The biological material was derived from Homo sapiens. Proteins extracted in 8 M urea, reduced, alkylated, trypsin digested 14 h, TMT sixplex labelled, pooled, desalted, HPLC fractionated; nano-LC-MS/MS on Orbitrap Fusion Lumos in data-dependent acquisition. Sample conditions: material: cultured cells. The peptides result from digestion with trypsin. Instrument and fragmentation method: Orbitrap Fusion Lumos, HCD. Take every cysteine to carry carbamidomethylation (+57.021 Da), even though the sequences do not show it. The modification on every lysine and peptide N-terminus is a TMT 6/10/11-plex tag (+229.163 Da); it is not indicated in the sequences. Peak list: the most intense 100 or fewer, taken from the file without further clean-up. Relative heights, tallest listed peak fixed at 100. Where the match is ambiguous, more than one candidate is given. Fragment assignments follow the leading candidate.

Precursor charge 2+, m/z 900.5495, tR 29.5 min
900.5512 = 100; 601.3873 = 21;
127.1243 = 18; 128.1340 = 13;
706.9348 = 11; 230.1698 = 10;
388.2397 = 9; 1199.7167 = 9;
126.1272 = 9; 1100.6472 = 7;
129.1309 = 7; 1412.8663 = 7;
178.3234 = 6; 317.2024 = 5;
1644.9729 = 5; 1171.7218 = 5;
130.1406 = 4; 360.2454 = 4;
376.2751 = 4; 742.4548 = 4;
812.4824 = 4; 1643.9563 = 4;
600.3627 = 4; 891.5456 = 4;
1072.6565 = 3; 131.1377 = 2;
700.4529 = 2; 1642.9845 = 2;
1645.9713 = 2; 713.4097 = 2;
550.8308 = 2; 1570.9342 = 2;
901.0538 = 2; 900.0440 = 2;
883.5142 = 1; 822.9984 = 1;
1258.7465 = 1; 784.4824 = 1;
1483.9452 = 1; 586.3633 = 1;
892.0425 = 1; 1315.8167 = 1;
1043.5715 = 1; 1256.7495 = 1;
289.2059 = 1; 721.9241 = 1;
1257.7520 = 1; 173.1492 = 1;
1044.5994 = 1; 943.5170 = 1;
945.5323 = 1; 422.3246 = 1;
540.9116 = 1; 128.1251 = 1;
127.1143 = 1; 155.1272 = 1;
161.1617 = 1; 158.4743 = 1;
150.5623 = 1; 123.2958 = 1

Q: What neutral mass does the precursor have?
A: The calculation (m/z − 1.00728) × 2 returns 1799.084 Da.

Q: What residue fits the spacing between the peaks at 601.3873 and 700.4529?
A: Observed difference: 99.0656. Matching residue: valine (V). Residue mass: 99.0684.

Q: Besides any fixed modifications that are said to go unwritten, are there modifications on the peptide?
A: No.

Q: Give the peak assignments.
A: 376.28 -> y(1) +K; 601.39 -> y(3) +PQ; 700.45 -> y(4) +V; 1315.82 -> y(9); 1412.87 -> y(10) +P; 706.93 -> y(10)(2+); 742.45 -> y(11)(2+) +A; 317.20 -> b(1) +S; 388.24 -> b(2) +A; 1100.65 -> b(8); 550.83 -> b(8)(2+); 1199.72 -> b(9) +V; 600.36 -> b(9)(2+); 289.21 -> a(1); 360.25 -> a(2); 1072.66 -> a(8); 1171.72 -> a(9); 891.55 -> precursor-H2O(2+); 900.55 -> precursor(2+); 230.17 -> whole tag; 126.13 -> tag reporter; 127.12 -> tag reporter; 128.13 -> tag reporter; 128.13 -> tag reporter; 129.13 -> tag reporter; 130.14 -> tag reporter; 131.14 -> tag reporter; 892.04 -> precursor-H2O(2+) isotope; 901.05 -> precursor(2+) isotope

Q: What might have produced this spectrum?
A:
1. SAPGGGSKVPQK: 0.99

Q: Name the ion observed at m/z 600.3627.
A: m/z 600.3627 is b(9)(2+): the first 9 residues (SAPGGGSKV), charge 2+.

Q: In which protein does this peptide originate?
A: Nucleophosmin (NPM1, P06748), residues 143 to 154.